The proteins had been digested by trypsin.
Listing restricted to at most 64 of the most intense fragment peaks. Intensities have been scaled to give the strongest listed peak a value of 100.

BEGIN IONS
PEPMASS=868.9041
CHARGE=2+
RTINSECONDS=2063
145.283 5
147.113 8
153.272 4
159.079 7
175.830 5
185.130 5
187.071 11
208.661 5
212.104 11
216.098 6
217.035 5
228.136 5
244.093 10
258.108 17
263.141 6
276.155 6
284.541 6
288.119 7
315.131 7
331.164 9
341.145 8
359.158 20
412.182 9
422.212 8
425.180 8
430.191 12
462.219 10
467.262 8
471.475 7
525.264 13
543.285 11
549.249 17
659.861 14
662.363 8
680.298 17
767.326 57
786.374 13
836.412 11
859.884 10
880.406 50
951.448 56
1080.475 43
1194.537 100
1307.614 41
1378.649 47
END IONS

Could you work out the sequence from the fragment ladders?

Precursor m/z 868.9041, charge 2+, neutral mass 1735.794 Da.

In the y series, reading runs from the C-terminus and begins at water plus a proton (19.018):
y1 147.113: +128.095 = K
y2 276.155: +129.042 = E
y? 462.219: +186.064 = tentatively W, or A + D, or E + G, order unknown
y? 549.249: +87.030 = S
y? 680.298: +131.049 = M
y? 767.326: +87.028 = S
y? 880.406: +113.080 = L/I
y? 951.448: +71.042 = A
y? 1080.475: +129.027 = E
y? 1194.537: +114.062 = N
y? 1307.614: +113.077 = L/I
y? 1378.649: +71.035 = A
End of the y ladder to MH+: 358.15 = an unread stretch

b series, N-terminal residue first, counted from a proton (1.007):
b? 359.158: +358.151 = an unread stretch
b? 430.191: +71.033 = A
b? 543.285: +113.094 = L/I
b? 786.374: +243.089 = tentatively D + Q, or E + N, or G + W, order unknown

The steps fix (358.151 Da)ALNEALSMS(186.064 Da)EK, where a mass stands for residues that they leave open. Any L could be I.

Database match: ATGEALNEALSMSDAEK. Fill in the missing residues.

358.151 = ATGE (calculated 358.149)
186.064 = DA (calculated 186.064)
Whole peptide: calculated 1735.793 Da, measured 1735.794.

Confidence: almost certain
Peak identities:
147.11	y1
185.13	int. AL
187.07	int. GE
212.10	b3-H2O
216.10	int. NE-CO
228.14	int. LN
244.09	int. NE
258.11	int. GEA
276.16	y2
288.12	int. TGE
315.13	int. NEA
331.16	a4
341.15	b4-H2O
359.16	b4
412.18	b5-H2O
430.19	b5
462.22	y4
525.26	b6-H2O
543.29	b6
549.25	y5
680.30	y6
767.33	y7
786.37	b8
859.88	p-H2O^2+
880.41	y8
951.45	y9
1080.48	y10
1194.54	y11
1307.61	y12
1378.65	y13